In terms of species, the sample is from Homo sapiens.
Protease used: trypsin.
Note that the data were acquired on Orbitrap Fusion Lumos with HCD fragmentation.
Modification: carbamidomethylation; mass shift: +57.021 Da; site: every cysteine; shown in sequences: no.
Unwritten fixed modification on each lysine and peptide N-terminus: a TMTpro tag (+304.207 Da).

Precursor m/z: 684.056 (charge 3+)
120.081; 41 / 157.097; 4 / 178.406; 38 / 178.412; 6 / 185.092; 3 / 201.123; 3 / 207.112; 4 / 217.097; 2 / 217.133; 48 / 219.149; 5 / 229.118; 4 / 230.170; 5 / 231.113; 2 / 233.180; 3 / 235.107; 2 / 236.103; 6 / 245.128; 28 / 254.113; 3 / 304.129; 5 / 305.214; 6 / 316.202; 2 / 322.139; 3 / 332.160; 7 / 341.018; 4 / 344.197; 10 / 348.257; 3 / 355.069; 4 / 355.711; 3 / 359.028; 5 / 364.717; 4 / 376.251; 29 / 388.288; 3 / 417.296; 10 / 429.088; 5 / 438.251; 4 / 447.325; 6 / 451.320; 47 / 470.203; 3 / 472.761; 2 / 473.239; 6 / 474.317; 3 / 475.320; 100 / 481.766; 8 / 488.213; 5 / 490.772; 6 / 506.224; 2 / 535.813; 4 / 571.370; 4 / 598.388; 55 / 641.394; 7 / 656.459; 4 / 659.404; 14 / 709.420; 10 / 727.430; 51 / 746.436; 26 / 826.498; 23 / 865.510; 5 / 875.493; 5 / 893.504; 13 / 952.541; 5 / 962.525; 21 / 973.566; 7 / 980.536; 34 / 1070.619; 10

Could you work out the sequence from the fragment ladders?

With a charge of 3+, the precursor at m/z 684.056 amounts to 2049.146 Da as a neutral molecule.

The y-ion series, read from the C-terminus, with a start of 19.018 (water plus a proton):
y1 451.320: +432.302 = K(+304.21)
y2 598.388: +147.068 = F
y3 727.430: +129.042 = E
y4 826.498: +99.068 = V
y5 973.566: +147.068 = F
y6 1070.619: +97.053 = P
What is left from the last y ion to MH+: 979.53 = residues not identified by this step

b-ion series, N-terminus onward, starting at 1.007 (a proton):
b1 376.251: +375.244 = A with the terminal +304.21
b2 475.320: +99.069 = V
b4 659.404: +184.084 = a gap, perhaps P + S
b5 746.436: +87.032 = S
b6 893.504: +147.068 = F
b7 980.536: +87.032 = S

Sequence with mass gaps: AV{184.084}SFSPFVEFK.

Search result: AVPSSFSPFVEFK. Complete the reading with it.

184.084 Da is PS, whose residues add up to 184.085.
The peptide's calculated mass is 2049.143 Da.

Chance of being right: 99%
Labelled peaks: 475.32 (b2), 598.39 (y2), 727.43 (y3), 217.13 (int PF-CO), 451.32 (y1), 120.08 (Imm-F), 980.54 (b7), 376.25 (b1), 245.13 (int PF), 746.44 (b5), 826.50 (y4), 962.53 (b7-H2O), 659.40 (b4), 893.50 (b6), 344.20 (int PFV), 709.42 (y3-H2O), 1070.62 (y6), 332.16 (int FSP), 973.57 (y5), 641.39 (b4-H2O), 473.24 (int PFVE), 447.33 (a2), 305.21 (whole tag), 952.54 (a7), 875.49 (b6-H2O), 865.51 (a6), 304.13 (int SSF-H2O), 535.81 (y6²⁺), 157.10 (int PS-CO), 207.11 (int SF-CO), 229.12 (int VE), 201.12 (int VE-CO), 185.09 (int PS), 348.26 (a1), 322.14 (int SSF), 217.10 (int SF-H2O), 235.11 (int SF), 506.22 (int PSSFS)